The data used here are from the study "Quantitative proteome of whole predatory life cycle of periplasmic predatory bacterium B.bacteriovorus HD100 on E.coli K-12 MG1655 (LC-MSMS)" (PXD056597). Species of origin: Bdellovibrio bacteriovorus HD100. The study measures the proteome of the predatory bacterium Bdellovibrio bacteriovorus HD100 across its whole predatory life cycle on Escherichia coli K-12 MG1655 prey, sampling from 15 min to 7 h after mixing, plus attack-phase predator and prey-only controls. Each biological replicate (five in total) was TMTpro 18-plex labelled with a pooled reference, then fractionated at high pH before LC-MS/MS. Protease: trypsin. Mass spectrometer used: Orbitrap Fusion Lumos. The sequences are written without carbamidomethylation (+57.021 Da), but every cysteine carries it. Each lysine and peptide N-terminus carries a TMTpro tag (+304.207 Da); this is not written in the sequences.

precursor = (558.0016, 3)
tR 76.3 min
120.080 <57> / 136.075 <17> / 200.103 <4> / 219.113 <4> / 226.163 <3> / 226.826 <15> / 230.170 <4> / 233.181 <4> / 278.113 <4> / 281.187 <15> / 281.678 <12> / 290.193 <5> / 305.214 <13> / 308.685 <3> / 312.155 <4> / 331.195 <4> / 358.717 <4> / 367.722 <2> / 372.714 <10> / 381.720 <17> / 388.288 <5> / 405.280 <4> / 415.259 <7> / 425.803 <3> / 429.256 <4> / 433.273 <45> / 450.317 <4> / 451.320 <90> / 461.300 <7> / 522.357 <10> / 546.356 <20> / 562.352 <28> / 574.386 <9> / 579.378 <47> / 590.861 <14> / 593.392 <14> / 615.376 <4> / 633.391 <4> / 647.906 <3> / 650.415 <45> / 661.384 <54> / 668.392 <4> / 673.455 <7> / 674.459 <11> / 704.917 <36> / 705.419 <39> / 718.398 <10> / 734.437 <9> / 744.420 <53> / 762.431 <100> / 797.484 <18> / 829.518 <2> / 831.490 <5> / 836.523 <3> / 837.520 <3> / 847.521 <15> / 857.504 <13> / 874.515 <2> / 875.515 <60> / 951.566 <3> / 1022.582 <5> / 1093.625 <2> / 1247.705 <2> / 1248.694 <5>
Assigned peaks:
y1 +K	451.320
y1^2	226.163
y2 +Q	579.378
y2^2	290.193
y3 +A	650.415
y4 +F	797.484
b1 +Q	433.273
b2 +L	546.356
b3 +D	661.384
b4 +T	762.431
b5 +L	875.515
b6 +F	1022.582
b7 +A	1093.625
y2-17	562.352
y2-17^2	281.678
b4-18	744.420
b5-18	857.504
a1	405.280
a3	633.391
a4	734.437
a5	847.521
internal AQ	200.103
internal FA	219.113
immonium F	120.080
tag ion	305.214
Leading candidate: QLDTLFAQK - 0.99
Modified residues: only the fixed ones
Formula: C64[13C]14H128N14[15N]4O21
Monoisotopic mass: 1670.9853 Da
Precursor error: -1.4 ppm
Matched intensity: 69%